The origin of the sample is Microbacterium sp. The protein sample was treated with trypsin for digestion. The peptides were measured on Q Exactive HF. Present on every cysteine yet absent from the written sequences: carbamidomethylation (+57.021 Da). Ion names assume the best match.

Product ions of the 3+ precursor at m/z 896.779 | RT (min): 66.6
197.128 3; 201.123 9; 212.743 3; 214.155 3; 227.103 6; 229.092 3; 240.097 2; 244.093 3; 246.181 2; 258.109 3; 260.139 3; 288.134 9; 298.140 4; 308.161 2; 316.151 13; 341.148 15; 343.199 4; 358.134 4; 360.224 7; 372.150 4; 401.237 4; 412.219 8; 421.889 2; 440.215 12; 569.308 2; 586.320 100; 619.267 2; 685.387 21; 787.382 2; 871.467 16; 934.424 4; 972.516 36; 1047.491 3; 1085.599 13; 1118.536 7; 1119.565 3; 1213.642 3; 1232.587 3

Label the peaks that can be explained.
246.18 (y2 +VK), 360.22 (y3 +N), 586.32 (y5 +PE), 685.39 (y6 +V), 343.20 (y6++), 871.47 (y7 +W), 972.52 (y8 +T), 1085.60 (y9 +I), 201.12 (b2 +VT), 316.15 (b3 +D), 787.38 (b7), 934.42 (b8 +M(ox)), 1047.49 (b9 +L), 1118.54 (b10 +A), 1232.59 (b11 +N), 298.14 (b3-H2O), 197.13 (internal VP), 227.10 (internal PE), 229.09 (internal NN), 240.10 (internal EQ-H2O), 244.09 (internal NE), 258.11 (internal EQ), 260.14 (internal TW-CO), 288.13 (internal TW), 341.15 (internal PEN), 358.13 (internal NNE), 372.15 (internal NEQ), 440.22 (internal VPEN)

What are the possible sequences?
VTDIKDDM(ox)LANNEQITWVPENVK (99%)